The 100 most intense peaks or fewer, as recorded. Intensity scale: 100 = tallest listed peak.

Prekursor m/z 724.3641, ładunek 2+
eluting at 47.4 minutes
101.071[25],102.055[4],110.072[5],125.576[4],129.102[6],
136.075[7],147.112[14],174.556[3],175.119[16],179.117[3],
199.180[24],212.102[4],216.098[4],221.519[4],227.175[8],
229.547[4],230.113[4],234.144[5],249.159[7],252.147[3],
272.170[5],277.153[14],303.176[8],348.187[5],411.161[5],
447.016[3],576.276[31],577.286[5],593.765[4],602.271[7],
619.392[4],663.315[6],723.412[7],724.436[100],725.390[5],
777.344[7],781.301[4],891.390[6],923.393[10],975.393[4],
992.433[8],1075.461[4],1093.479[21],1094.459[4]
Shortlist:
1. LLQTTNNSPMNSK | 99%
Calculated monoisotopic mass: 1446.7137 Da; Matched intensity: 44%; From protein: GTP-binding protein 1 (Gtpbp1, O08582); Location: 573-585; Precursor neutral mass: 1446.714 Da; Order taken from the database: P9-M10
Assignments:
576.276,y5
101.071,immonium Q
199.180,a2
1093.479,y10
147.112,y1
992.433,y9
227.175,b2
602.271,y11-H2O 2+
777.344,y7
663.315,y6
129.102,y1-H2O
891.390,y8
234.144,y2
348.187,y3
230.113,internal-QT
1075.461,y10-H2O
212.102,internal-QT-H2O
216.098,internal-TN

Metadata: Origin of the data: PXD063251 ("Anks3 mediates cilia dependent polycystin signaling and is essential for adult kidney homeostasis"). The analysed material came from Mus musculus. Sample details: strain: Pkd1 flox/flox; Pax8rtTA; TetOCre; material: primary kidney cell culture; extract: anti-Anks3 immunoprecipitate, 75 kDa gel band. enzyme=trypsin. What were the spectra measured on? Q Exactive Plus.